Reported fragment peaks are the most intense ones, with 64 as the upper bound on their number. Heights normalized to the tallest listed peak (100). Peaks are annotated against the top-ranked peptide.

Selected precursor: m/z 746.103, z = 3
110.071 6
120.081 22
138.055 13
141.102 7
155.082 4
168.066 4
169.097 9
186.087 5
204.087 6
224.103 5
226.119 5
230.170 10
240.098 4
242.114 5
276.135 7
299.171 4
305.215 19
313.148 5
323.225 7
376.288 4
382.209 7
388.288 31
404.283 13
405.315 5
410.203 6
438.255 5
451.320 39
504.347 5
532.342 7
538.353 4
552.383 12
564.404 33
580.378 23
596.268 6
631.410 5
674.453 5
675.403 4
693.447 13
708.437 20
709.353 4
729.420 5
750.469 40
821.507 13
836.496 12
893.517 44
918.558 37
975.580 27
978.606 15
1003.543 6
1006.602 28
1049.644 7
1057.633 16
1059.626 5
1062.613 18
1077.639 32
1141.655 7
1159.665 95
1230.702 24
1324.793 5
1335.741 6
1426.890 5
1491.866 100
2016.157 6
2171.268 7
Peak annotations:
120.081  immonium F
141.102  int AP-CO
155.082  int GP
169.097  int AP
186.087  int QG
224.103  int PSG-H2O
226.119  int GPA
242.114  int PSG
276.135  int FQ
299.171  int QGI
305.215  cleaved tag
405.315  a1
410.203  int PSGPA
438.255  b5-H2O²⁺
451.320  y1
552.383  a2
564.404  y2
580.378  b2
693.447  y3
708.437  b3
750.469  y4
821.507  y5
836.496  b4
893.517  b5
918.558  y6
975.580  y7
978.606  a6
1006.602  b6
1049.644  a7
1059.626  b7-H2O
1062.613  y8
1077.639  b7
1141.655  y9-H2O
1159.665  y9
1230.702  y10
Sequence: K[TMTpro]FQQGIAPSGPAGELK[TMTpro] (98%)
Theoretical neutral mass: 2235.2872 Da
Bond coverage: 14 of 15
Source protein: Nucleobindin-2 (Nucb2, Q9JI85)

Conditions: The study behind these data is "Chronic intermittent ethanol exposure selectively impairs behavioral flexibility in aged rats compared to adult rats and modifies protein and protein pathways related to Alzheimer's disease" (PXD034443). Sample source (organism): Rattus norvegicus. Experimental condition: material: hippocampus; time: young adult (8 weeks old at start); tmt mix: ethanol gavage and water gavage rats; fraction: 5. Proteolysis: trypsin. These spectra were measured on Q Exactive HF.